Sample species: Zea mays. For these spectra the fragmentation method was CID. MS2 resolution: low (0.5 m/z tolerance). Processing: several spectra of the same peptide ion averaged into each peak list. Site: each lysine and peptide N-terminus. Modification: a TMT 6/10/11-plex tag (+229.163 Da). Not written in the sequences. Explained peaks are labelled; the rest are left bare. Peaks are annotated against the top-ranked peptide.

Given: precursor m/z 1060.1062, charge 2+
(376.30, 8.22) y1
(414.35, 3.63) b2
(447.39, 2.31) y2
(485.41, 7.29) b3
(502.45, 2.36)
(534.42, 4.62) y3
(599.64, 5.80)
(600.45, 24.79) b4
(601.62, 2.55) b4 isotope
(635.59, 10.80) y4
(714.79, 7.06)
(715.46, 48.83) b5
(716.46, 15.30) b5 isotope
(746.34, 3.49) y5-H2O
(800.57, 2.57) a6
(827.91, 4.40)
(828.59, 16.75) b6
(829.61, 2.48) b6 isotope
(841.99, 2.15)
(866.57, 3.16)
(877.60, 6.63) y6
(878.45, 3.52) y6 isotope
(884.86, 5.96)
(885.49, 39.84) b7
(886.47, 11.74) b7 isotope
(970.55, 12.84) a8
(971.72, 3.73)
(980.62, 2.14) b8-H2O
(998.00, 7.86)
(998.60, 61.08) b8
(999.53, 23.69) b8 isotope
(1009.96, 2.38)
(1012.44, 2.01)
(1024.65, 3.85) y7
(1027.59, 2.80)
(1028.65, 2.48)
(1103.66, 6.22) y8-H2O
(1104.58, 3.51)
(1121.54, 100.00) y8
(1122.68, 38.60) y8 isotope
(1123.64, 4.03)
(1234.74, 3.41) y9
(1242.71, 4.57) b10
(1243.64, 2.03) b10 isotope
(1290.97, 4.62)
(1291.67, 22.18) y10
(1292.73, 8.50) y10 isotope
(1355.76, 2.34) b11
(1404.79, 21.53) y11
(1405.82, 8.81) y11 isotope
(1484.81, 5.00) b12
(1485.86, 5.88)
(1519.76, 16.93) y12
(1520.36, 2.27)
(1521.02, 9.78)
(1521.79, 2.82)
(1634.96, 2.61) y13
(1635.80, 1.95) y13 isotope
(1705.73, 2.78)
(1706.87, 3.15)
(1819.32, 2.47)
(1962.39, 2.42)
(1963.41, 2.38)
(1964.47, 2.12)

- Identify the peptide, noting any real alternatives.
  ALADDIGIPFLETSAK
Certainty: high

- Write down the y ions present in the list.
  y1, y2, y3, y4, y6, y7, y8, y9, y10, y11, y12 and y13.